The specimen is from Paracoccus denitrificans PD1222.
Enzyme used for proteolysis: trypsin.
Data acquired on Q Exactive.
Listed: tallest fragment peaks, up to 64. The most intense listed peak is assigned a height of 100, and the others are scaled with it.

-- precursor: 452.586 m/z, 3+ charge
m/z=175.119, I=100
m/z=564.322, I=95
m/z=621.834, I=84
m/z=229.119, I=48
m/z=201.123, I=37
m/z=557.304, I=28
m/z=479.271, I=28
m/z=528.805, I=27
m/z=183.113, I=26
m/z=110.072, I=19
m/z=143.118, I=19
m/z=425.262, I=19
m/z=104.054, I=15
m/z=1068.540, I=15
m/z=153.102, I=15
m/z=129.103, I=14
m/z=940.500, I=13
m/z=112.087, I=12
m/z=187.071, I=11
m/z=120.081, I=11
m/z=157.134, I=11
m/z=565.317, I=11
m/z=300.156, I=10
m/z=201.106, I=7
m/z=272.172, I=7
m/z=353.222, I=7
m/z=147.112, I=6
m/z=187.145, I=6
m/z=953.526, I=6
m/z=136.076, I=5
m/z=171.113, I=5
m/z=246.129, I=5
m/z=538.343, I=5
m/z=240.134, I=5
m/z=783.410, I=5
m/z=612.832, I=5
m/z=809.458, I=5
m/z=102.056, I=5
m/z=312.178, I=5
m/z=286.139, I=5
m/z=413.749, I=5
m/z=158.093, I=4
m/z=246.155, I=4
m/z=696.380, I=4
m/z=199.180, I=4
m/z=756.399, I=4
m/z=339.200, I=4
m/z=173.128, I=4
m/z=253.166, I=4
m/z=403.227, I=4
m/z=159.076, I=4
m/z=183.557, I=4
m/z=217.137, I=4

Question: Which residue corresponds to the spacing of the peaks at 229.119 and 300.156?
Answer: The peaks are 71.037 apart, matching alanine (A) with residue mass 71.037.

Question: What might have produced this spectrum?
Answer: LDAVMLRPVADR (confident)

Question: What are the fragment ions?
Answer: immonium M = 104.05 | immonium R-NH3 = 112.09 | internal AV-CO = 143.12 | y1-NH3 = 158.09 | internal DA-CO = 159.08 | internal AV = 171.11 | y1 = 175.12 | internal DA = 187.07 | a2 = 201.12 | b2 = 229.12 | internal DAV = 286.14 | b3 = 300.16 | y7 2+ = 413.75 | y8 2+ = 479.27 | y9 2+ = 528.81 | y5 = 557.30 | y10 2+ = 564.32 | y11-H2O 2+ = 612.83 | y11 2+ = 621.83 | y6-NH3 = 696.38 | y7-NH3 = 809.46 | y8-NH3 = 940.50

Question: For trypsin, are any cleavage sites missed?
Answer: No site was missed.

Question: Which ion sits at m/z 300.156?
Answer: You are looking at b3 at m/z 300.156, which corresponds to the first 3 residues (LDA), charge 1+.